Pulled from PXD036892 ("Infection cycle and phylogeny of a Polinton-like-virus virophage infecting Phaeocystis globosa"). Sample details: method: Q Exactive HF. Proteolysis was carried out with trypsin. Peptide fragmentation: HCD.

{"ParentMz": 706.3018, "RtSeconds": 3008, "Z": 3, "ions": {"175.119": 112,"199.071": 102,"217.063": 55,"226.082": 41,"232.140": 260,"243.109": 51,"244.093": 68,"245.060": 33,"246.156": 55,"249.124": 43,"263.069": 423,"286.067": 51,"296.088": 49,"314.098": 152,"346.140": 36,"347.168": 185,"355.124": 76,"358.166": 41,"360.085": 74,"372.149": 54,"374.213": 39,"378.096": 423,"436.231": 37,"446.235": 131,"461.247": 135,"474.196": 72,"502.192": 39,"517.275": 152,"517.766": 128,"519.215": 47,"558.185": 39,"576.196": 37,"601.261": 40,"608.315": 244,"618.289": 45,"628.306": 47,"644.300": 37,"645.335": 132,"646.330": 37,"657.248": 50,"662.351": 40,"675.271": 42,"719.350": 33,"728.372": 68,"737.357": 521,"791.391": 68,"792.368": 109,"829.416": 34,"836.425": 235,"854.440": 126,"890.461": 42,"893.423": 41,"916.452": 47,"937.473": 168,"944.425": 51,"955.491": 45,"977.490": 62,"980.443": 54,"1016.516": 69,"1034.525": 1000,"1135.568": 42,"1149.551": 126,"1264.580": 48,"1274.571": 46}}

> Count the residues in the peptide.
A total of 19 residues.

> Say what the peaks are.
  175.12 y(1)
  226.08 b(3)-NH3
  232.14 y(2)
  243.11 b(3)
  347.17 y(3)
  355.12 b(4)-NH3
  372.15 b(4)
  446.24 y(4)
  502.19 b(5)-NH3
  517.28 y(5)
  519.22 b(5)
  601.26 b(6)-NH3
  618.29 b(6)
  628.31 y(6)-NH3
  645.34 y(6)
  728.37 y(7)-CH4SO
  792.37 y(7)
  829.42 y(8)-CH4SO
  893.42 y(8)
  916.45 y(9)-CH4SO
  980.44 y(9)

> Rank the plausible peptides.
AGNEFVEQDM[+15.9949]STM[+15.9949]QAVDGR
Confidence: almost certain
Also possible: none in contention
Probable co-eluting peptide: M[+15.9949]DDPTVAFSQER [z=2] - b(2) 263.07, b(3) 378.10, b(5) 576.20, b(6) 675.27, y(6) 737.36, y(7) 836.43, y(8) 937.47, y(9) 1034.53, y(10) 1149.55, y(11) 1264.58